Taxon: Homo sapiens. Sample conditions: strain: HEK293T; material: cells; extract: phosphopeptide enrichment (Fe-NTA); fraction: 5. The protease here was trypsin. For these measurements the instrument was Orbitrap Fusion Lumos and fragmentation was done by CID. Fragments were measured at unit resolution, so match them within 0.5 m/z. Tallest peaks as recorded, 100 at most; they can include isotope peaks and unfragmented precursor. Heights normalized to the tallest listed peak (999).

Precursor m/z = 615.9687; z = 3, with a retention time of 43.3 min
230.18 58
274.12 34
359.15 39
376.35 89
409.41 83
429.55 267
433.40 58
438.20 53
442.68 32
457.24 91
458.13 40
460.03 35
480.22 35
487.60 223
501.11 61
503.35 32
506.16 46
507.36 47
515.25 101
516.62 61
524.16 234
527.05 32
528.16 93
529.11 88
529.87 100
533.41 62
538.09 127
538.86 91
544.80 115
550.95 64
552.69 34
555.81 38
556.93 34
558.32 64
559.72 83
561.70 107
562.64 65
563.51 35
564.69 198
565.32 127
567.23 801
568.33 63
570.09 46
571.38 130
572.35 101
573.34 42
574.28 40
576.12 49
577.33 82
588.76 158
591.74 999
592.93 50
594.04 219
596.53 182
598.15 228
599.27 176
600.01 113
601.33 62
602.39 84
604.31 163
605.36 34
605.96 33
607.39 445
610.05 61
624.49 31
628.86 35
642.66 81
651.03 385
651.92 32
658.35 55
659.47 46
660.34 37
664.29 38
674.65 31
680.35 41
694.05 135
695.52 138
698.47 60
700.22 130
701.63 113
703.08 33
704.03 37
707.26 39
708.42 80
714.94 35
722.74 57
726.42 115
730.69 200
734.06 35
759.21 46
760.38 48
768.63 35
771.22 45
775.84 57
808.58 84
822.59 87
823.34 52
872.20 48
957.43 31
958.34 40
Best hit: [TMT6plex]-GVM[Oxidation]AVTAVTATAAS[Phospho]DR
Confidence: 90%
Share of listed intensity explained: 15%; Bond coverage: 6 of 15; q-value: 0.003; Organism: Homo sapiens; Order not shown by the fragments: G1-V2, V5-A10, T11-A12, S14-R16
Assignments: y3 = 457.24 | y4 = 528.16 | y6 = 700.22 | y14 2+ = 730.69 | b3 = 533.41 | b4 = 604.31 | b13 2+ = 695.52 | y3-H3PO4 = 359.15 | y6-H3PO4 = 602.39 | b3-H2O = 515.25 | b12-H2O 2+ = 651.03 | b4 isotope = 605.36